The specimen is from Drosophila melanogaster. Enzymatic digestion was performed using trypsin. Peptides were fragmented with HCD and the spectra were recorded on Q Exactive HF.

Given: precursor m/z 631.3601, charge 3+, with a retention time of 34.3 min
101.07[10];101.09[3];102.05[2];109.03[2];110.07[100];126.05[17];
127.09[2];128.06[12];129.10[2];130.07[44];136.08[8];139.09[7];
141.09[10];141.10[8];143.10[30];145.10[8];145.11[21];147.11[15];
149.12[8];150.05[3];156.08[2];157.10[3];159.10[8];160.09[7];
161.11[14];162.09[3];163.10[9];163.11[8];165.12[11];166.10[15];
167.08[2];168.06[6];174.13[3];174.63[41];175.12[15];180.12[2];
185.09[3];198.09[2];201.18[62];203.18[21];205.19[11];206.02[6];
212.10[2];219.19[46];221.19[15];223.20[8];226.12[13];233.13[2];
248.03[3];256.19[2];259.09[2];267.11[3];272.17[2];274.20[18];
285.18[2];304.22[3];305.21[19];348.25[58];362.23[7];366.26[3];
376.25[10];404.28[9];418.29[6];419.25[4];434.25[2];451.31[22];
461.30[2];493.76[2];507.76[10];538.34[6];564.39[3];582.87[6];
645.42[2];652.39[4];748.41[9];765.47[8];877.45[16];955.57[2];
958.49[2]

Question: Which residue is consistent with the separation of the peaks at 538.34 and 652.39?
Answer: Gap of 114.05 observed, consistent with residue mass 114.04 for asparagine (N).

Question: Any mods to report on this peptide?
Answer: Yes. To be listed: an iTRAQ 8-plex tag on the N-terminus and an iTRAQ 8-plex tag on K12.

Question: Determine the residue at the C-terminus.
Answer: Lysine, symbol K.

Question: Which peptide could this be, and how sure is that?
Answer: {"[iTRAQ8plex]-VSAADEHIINSK[iTRAQ8plex]": "confident"}

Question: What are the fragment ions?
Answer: 451.31 is y1, 538.34 is y2, 652.39 is y3, 765.47 is y4, 404.28 is b1, 748.41 is b5, 877.45 is b6, 507.76 is b7^2+, 102.05 is immonium E, 110.07 is immonium H, 305.21 is tag ion

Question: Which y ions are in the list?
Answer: y1, y2, y3 and y4.